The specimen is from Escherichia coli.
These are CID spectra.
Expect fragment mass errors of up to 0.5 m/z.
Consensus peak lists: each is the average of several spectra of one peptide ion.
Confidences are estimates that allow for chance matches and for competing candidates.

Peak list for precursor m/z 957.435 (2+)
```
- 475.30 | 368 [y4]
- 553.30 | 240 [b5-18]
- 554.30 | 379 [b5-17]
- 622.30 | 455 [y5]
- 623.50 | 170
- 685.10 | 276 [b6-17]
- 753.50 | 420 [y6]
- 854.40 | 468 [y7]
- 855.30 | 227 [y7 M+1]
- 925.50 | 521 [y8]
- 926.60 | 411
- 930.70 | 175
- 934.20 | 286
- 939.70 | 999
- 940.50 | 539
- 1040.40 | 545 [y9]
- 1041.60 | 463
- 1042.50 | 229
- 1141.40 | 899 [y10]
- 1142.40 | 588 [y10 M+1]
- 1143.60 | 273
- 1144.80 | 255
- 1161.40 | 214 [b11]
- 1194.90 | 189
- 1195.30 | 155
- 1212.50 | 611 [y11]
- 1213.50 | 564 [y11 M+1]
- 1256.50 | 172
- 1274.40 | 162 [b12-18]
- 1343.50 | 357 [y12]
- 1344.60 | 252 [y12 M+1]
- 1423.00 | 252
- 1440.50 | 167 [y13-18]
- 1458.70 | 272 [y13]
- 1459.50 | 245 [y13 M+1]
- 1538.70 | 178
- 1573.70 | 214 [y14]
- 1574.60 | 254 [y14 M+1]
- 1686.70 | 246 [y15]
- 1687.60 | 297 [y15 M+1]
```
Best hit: QVIDDMATDATMFDVNK
Confidence: 99%
Alternatives: none
Mods: none | Calculated mass: 1912.8547 Da | Protein match: Uncharacterized lipoprotein YdcL (ydcL, P64451) | Stretches of unproven order: Q1-V2, D14-K17